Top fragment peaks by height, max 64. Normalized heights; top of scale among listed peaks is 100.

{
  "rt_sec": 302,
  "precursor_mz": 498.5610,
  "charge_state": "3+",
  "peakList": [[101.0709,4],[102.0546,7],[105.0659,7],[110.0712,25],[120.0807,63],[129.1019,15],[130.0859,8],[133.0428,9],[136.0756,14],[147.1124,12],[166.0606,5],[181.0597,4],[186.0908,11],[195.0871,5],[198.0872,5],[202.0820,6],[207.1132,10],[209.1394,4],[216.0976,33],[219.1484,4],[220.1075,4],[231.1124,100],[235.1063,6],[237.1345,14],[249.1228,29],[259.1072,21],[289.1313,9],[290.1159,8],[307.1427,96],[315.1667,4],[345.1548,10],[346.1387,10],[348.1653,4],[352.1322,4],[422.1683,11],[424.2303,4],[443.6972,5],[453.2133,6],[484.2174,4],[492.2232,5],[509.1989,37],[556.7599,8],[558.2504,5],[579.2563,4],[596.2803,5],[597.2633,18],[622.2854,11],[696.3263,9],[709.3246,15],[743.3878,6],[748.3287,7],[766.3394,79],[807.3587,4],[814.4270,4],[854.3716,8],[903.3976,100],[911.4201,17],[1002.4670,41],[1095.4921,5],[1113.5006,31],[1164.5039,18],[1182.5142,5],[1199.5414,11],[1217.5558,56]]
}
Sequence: EFSQVHGSISDC[+57.0215]K
Confidence: 99%
Lower-ranked matches: none
Explained intensity: 72%; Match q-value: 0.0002; Residues whose order the peaks leave open: E1-F2, S3-Q4, G7-S8
Assignments:
immonium Q 101.07
a1 102.05
immonium H 110.07
immonium F 120.08
y1-H2O 129.10
y1-NH3 130.09
immonium C(cam) 133.04
y1 147.11
internal HG 195.09
internal SQ-H2O 198.09
internal FS-CO 207.11
internal VH-CO 209.14
internal SQ 216.10
internal FS 235.11
internal VH 237.13
a2 249.12
b2-H2O 259.11
y2-H2O 289.13
y2-NH3 290.12
y2 307.14
internal SQV 315.17
b3-H2O 346.14
y3 422.17
y4 509.20
y10-H2O++ 556.76
y5 622.29
y7-H2O 748.33
y7 766.34
b8-H2O 854.37
y8 903.40
y9 1002.47
y10-NH3 1113.50
y11-H2O 1199.54
y11 1217.56

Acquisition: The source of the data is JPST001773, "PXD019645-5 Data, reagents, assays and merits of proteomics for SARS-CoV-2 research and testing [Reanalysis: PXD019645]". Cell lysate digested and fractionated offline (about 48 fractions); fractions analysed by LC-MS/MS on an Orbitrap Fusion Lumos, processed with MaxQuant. Digest: trypsin. Instrument | Orbitrap Fusion Lumos.